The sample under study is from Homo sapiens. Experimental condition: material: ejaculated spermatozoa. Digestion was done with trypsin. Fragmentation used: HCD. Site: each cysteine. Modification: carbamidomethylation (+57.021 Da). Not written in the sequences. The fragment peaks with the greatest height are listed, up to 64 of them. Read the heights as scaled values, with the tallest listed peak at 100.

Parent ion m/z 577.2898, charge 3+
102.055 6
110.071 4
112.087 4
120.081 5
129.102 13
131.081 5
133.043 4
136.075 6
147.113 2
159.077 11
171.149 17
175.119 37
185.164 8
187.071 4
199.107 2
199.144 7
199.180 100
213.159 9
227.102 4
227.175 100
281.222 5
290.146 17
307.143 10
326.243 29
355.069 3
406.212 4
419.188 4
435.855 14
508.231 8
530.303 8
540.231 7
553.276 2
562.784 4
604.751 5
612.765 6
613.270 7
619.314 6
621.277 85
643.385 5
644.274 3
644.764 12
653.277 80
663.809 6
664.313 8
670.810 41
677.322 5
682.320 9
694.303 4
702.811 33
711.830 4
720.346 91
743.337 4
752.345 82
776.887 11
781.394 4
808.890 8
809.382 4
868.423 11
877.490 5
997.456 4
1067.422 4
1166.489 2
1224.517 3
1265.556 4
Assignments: 175.119 y1 +R, 290.146 y2 +D, 419.188 y3 +E, 540.231 y8++, 604.751 y9++ +E, 653.277 y10++ +P, 702.811 y11++ +V, 752.345 y12++ +V, 808.890 y13++ +L, 227.175 b2 +LL, 326.243 b3 +V, 508.231 y8-CH4SO++, 621.277 y10-CH4SO++, 644.274 y10-H2O++, 644.764 y10-NH3++, 670.810 y11-CH4SO++, 694.303 y11-NH3++, 720.346 y12-CH4SO++, 743.337 y12-H2O++, 776.887 y13-CH4SO++, 199.180 a2, 171.149 internal-VV-CO, 185.164 internal-LV-CO, 199.107 internal-PE-CO, 199.144 internal-VV, 213.159 internal-LV, 227.102 internal-PE, 102.055 imm E, 112.087 imm R-NH3
Hits:
* LLVVPENENRM(ox)EDR, 99%
Calculated monoisotopic mass: 1728.8465 Da | Source protein: Testis-specific serine/threonine-protein kinase 2 (TSSK2, Q96PF2) | Location: 323-336 | Species: Homo sapiens | Precursor neutral mass: 1728.848 Da